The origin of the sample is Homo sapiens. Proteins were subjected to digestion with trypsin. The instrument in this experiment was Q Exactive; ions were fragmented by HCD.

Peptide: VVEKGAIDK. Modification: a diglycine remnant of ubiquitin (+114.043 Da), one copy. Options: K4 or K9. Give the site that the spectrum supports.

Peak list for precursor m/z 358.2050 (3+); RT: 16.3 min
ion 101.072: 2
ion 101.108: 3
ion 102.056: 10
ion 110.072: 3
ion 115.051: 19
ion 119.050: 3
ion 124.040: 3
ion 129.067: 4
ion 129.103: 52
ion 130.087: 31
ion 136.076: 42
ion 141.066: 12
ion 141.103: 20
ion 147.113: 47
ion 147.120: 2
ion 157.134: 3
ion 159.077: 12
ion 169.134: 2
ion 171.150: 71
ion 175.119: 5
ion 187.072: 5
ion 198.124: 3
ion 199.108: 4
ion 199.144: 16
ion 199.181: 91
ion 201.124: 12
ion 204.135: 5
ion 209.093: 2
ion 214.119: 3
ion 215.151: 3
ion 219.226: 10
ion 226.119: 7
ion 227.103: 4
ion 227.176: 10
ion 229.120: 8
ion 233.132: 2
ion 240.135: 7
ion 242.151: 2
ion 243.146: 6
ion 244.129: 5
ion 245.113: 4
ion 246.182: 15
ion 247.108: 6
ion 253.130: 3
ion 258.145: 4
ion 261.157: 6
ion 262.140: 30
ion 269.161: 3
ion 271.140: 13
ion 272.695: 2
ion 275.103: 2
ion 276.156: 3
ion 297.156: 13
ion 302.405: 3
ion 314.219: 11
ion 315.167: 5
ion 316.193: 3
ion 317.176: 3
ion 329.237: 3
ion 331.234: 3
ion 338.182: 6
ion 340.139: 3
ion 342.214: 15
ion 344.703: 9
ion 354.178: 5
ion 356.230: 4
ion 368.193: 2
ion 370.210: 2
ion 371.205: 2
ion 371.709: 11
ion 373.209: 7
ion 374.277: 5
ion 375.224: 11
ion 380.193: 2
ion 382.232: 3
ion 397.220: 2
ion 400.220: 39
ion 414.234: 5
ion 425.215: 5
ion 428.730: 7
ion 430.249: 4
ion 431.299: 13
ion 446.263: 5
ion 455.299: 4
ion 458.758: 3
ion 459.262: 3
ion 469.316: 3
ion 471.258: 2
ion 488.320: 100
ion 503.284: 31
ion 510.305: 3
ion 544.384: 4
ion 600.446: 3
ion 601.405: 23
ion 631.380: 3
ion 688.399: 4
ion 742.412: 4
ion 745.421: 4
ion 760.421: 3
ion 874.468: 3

K4 is the site: VVEK(+114.04)GAIDK. When tested against y1 at 147.113, y2 at 262.140 and y5 at 503.284, the placement at K4 holds and the placement at K9 does not.

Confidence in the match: 0.99
Fragment assignments:
101.108: imm(K)
102.056: imm(E)
129.103: y1-H2O
130.087: y1-NH3
147.113: y1
171.150: a2
199.144: b2
242.151: int(GAI)
244.129: y2-H2O
245.113: y2-NH3
262.140: y2
371.205: int(K(+114.04)GA)
375.224: y3
428.730: y7-H2O(2+)
446.263: y4
471.258: int(VEK(+114.04))
503.284: y5
745.421: y6
874.468: y7